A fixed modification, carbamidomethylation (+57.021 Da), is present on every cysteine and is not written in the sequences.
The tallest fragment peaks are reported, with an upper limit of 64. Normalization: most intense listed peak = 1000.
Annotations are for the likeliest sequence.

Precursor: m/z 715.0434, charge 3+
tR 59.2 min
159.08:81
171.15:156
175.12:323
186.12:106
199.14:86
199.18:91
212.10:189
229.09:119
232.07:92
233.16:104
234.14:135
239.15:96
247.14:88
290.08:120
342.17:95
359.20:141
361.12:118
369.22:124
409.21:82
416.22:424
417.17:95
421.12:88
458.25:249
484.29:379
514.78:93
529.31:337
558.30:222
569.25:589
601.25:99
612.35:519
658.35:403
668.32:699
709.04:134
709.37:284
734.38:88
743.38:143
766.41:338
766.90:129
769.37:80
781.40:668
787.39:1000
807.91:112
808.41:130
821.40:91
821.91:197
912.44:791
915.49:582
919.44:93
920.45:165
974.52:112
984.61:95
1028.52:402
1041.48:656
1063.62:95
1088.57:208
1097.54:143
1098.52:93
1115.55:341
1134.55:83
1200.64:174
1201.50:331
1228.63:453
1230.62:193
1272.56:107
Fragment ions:
175.12: y1
359.20: y3
416.22: y4
529.31: y5
658.35: y6
787.39: y7
915.49: y8
458.25: y8(2+)
558.30: y10(2+)
1230.62: y11
484.29: b4
612.35: b5
766.41: b7
1028.52: b9
1115.55: b10
1228.63: b11
743.38: b13(2+)
807.91: b14(2+)
342.17: y3-NH3
821.91: y15-NH3(2+)
239.15: b2-NH3
1097.54: b10-H2O
1098.52: b10-NH3
734.38: b13-H2O(2+)
1200.64: a11
709.04: prec-H2O(3+)
709.37: prec-NH3(3+)
417.17: int. PGFD
808.41: b14(2+) 13C
Candidates: {"VRLDQPGFDSLKEELGPSR": "99%"}
Theoretical neutral mass: 2142.1069 Da; Precursor mass error: +0.7 ppm; Matched intensity: 54%; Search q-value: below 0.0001
Probable second peptide in the scan: ASACEMLVCYAR (2+), giving b2 159.08, y4 569.25, y5 668.32, y6 781.40, y7 912.44, y8 1041.48

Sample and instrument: This one is from Nasonia vitripennis. Proteolysis was carried out with trypsin. Instrument = Q Exactive HF.